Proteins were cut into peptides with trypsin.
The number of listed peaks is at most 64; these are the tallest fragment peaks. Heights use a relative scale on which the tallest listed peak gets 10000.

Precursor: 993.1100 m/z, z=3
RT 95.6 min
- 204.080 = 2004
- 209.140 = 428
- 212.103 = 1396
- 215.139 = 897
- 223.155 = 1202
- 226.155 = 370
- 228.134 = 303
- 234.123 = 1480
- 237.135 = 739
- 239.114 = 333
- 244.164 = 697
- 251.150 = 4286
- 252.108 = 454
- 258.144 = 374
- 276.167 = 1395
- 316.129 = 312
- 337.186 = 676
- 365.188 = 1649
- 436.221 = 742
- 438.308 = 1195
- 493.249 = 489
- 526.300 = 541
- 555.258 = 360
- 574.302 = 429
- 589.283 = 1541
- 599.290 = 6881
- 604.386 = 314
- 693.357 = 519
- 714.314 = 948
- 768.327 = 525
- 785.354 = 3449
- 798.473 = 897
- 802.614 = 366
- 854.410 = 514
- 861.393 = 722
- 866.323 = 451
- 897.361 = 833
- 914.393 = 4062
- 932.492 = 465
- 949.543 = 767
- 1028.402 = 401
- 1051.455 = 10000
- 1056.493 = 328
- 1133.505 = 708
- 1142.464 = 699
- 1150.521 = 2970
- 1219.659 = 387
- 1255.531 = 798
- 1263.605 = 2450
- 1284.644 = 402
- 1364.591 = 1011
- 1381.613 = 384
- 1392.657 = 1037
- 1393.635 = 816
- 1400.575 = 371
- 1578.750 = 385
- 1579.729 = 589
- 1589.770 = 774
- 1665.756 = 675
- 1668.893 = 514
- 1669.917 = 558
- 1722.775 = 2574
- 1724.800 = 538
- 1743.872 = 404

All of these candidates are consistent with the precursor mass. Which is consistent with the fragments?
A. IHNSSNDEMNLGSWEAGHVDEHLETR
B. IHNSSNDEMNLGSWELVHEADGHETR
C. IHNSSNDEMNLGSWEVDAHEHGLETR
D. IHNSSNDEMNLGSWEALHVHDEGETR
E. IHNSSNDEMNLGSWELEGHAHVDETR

IHNSSNDEMNLGSWELVHEADGHETR, choice B. Matches among the b and y ions: 13 for A, 19 for B, 13 for C, 13 for D and 15 for E.

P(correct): 99%
Peaks accounted for: [(209.140, "internal VH-CO"), (223.155, "a2+"), (228.134, "internal NL"), (237.135, "internal VH"), (251.150, "b2+"), (252.108, "internal HN"), (258.144, "internal LGS"), (276.167, "y2+"), (316.129, "internal WE"), (365.188, "b3+"), (599.290, "y5+"), (714.314, "y6+"), (768.327, "b7+"), (785.354, "y7+"), (897.361, "b8+"), (914.393, "y8+"), (1028.402, "b9+"), (1051.455, "y9+"), (1133.505, "y10-NH3+"), (1142.464, "b10+"), (1150.521, "y10+"), (1255.531, "b11+"), (1263.605, "y11+"), (1392.657, "y12+"), (1578.750, "y13+"), (1665.756, "y14+"), (1722.775, "y15+")]